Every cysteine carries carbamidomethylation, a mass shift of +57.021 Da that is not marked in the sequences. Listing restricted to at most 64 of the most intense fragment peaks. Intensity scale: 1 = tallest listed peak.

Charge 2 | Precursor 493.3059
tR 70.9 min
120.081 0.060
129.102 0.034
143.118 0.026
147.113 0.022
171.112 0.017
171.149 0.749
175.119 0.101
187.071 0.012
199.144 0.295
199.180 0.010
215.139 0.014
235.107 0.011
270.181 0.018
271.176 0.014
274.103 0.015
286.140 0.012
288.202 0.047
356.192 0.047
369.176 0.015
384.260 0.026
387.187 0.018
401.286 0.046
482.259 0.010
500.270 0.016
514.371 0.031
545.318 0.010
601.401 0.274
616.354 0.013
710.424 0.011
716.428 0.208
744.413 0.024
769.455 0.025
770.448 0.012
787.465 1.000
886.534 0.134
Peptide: VVADSILLR
How sure: 99%
Mods: none | Error: +0.5 ppm | Bonds covered: 8 of 8 | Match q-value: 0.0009 | Protein match: C3/C5 convertase (C3, A0A2B4SDG2) | Position in protein: 1389-1397 | Measured neutral mass: 984.597 Da | Order not fixed by the main ion series: none
Interpreted peaks: 143.118 is int(VA-CO), 171.112 is int(VA), 171.149 is a2, 175.119 is y1, 187.071 is int(AD), 199.144 is b2, 270.181 is b3, 271.176 is y2-NH3, 274.103 is int(ADS), 286.140 is int(VAD), 288.202 is y2, 384.260 is y3-NH3, 387.187 is int(ADSI), 401.286 is y3, 514.371 is y4, 601.401 is y5, 716.428 is y6, 769.455 is y7-H2O, 787.465 is y7, 886.534 is y8

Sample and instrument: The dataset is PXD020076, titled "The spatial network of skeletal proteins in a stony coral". organism=Stylophora pistillata. Sample conditions: material: skeleton (cleaned skeletal powder); treatment: BS3 cross-linking; extract: EDTA-insoluble skeletal organic matrix. Proteolysis: trypsin. Mass spectrometer used: Q Exactive HF.